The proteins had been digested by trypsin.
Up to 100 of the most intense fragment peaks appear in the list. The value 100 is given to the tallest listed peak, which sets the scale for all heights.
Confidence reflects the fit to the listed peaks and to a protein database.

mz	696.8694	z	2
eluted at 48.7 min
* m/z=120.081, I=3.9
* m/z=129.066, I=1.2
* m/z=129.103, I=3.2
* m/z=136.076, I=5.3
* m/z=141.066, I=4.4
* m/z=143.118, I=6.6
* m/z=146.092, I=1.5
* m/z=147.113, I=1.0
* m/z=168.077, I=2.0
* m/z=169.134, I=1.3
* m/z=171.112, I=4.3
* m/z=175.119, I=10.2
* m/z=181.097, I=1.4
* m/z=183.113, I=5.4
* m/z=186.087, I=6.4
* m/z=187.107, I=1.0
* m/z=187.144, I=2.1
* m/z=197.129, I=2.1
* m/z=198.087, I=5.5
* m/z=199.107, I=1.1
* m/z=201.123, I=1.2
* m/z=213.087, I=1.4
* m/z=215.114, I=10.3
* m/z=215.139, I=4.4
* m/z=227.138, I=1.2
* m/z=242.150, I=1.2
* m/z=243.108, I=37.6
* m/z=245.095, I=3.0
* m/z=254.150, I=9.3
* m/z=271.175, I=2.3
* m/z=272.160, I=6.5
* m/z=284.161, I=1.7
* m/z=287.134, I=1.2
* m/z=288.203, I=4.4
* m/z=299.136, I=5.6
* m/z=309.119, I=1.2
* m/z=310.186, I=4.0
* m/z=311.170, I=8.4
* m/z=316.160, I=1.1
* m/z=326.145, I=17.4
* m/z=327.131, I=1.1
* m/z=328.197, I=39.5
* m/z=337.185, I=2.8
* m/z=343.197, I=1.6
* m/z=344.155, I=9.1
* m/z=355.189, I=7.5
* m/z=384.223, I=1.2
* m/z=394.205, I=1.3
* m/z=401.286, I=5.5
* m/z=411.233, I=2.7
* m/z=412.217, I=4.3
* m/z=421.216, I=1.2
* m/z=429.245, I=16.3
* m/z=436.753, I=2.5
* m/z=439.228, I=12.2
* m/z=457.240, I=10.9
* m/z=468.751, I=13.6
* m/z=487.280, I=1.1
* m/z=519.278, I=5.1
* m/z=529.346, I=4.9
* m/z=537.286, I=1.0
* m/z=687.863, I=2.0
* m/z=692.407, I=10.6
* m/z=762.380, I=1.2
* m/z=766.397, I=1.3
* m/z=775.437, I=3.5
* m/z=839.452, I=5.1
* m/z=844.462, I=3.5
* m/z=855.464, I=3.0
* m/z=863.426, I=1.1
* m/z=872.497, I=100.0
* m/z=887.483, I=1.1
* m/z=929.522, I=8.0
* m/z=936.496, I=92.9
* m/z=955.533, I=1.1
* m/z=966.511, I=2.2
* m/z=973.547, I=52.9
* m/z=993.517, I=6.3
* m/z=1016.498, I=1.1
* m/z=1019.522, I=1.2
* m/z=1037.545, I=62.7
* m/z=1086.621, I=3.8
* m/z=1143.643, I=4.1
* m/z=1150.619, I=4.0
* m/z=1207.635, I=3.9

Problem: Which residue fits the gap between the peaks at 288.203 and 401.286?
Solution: A gap of 113.083 fits leucine or isoleucine (L/I), residue mass 113.084.

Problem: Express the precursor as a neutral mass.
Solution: Multiplying (m/z − 1.00728) by 2 gives a neutral mass of 1391.724 Da.

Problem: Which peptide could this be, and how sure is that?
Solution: GGAGITPM(+15.99)YQLIR
Match probability: 0.99

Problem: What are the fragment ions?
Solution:
872.50,y7-CH4SO
936.50,y7
1037.55,y8
973.55,y8-CH4SO
243.11,b4
429.25,a6
468.75,y7++
439.23,b6-H2O
457.24,b6
692.41,y5
215.11,a4
175.12,y1
254.15,internal GIT-H2O
143.12,internal GI-CO
272.16,internal GIT
186.09,b3
401.29,y3
136.08,immonium Y
519.28,y8++
529.35,y4
215.14,internal IT
288.20,y2
171.11,internal GI
1143.64,y10-CH4SO
1150.62,y9
245.10,internal PM(+15.99)
436.75,y7-CH4SO++
271.18,y2-NH3
187.14,internal IT-CO
197.13,internal IT-H2O
168.08,b3-H2O
687.86,prec-H2O++
343.20,internal AGIT
181.10,internal TP-H2O
242.15,internal QL
129.07,internal GA
762.38,internal PM(+15.99)YQLI
199.11,internal TP
487.28,y8-CH4SO++

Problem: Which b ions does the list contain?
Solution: b3, b4 and b6.

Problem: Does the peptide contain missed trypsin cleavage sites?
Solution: Missed sites: 0.

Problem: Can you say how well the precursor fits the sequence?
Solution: The calculated value is m/z 696.8688, and the resulting error is +0.8 ppm.

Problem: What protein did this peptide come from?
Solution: NADH-cytochrome b5 reductase (SMACR_03076, A0A8S8ZR34), residues 194 to 206.